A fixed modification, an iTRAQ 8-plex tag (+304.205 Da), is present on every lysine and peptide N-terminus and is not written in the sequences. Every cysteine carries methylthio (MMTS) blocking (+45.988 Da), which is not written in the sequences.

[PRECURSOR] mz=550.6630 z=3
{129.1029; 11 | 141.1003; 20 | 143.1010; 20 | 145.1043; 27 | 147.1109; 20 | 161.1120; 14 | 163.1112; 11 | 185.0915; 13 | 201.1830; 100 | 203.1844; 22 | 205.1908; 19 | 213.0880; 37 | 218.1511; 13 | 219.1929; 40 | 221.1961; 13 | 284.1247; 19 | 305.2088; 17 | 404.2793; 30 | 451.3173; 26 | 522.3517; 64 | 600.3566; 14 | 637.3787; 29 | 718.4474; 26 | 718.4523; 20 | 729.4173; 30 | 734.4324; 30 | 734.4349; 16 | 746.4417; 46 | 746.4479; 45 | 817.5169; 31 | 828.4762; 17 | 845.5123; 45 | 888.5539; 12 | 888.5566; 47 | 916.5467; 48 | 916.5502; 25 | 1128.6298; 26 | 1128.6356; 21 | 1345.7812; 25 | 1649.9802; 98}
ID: VRGEVAPDAK
Confidence: 99%
Molecular formula: C58[13C]14H124N20[15N]2O21; Monoisotopic mass: 1648.9722 Da; Intensity explained: 45%; Bond coverage: 7 of 9; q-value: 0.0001; Protein: Galectin-1 (LGALS1, P09382); Residues: 20-29; Neutral mass: 1648.967 Da; Order not shown by the fragments: R2-E4
Peak assignments:
{129.1029; 11 ? | 141.1003; 20 ? | 143.1010; 20 ? | 145.1043; 27 ? | 147.1109; 20 ? | 161.1120; 14 ? | 163.1112; 11 ? | 185.0915; 13 ? | 201.1830; 100 ? | 203.1844; 22 ? | 205.1908; 19 ? | 213.0880; 37 ? | 218.1511; 13 ? | 219.1929; 40 ? | 221.1961; 13 ? | 284.1247; 19 internal-APD | 305.2088; 17 ? | 404.2793; 30 b1 | 451.3173; 26 y1 | 522.3517; 64 y2 | 600.3566; 14 ? | 637.3787; 29 y3 | 718.4474; 26 ? | 718.4523; 20 a4 | 729.4173; 30 b4-NH3 | 734.4324; 30 ? | 734.4349; 16 y4 | 746.4417; 46 ? | 746.4479; 45 b4 | 817.5169; 31 a5 | 828.4762; 17 b5-NH3 | 845.5123; 45 b5 | 888.5539; 12 a6 | 888.5566; 47 ? | 916.5467; 48 ? | 916.5502; 25 b6 | 1128.6298; 26 b8 | 1128.6356; 21 ? | 1345.7812; 25 ? | 1649.9802; 98 p}

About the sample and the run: In terms of species, the sample is from Homo sapiens. Conditions of this sample: strain: Calu-3; material: cells. Digestion: trypsin. Spectra from TripleTOF 5600.